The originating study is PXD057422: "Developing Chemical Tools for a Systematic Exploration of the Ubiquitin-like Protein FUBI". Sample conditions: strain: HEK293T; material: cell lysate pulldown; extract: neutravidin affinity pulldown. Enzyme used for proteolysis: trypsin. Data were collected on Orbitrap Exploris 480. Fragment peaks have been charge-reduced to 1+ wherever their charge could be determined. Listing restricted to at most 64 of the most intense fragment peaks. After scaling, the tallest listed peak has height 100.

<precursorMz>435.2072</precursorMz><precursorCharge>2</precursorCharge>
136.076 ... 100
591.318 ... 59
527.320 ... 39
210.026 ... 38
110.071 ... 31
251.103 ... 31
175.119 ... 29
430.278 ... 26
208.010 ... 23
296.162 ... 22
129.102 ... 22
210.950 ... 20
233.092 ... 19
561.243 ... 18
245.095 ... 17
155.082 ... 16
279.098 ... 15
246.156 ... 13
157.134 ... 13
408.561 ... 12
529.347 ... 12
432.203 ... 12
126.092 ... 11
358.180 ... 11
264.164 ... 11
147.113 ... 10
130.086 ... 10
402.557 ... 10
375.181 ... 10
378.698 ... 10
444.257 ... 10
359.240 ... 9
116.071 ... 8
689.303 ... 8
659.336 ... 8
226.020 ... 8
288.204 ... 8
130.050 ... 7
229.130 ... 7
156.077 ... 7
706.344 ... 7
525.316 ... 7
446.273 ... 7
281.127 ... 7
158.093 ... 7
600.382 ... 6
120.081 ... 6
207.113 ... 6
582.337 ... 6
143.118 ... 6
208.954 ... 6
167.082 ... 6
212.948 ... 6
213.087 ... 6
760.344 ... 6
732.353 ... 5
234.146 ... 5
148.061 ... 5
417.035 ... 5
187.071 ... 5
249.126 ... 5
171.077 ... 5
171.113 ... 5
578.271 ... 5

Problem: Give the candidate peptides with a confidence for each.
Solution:
- YDPM(+15.99)ISK (strong)
- YDP(+15.99)MISK (very weak)

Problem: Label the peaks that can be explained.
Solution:
- y1-18, 129.102
- y1-17, 130.086
- Imm-Y, 136.076
- y1, 147.113
- y2, 234.146
- a2, 251.103
- y5-64(2+), 264.164
- b2, 279.098
- y5(2+), 296.162
- int. PM(+15.99)I, 358.180
- y5-64, 527.320
- y5, 591.318
- y6, 706.344

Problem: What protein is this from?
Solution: Propionyl-CoA carboxylase alpha chain, mitochondrial (PCCA, P05165), residues 445 to 451.

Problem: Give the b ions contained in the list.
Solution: b2.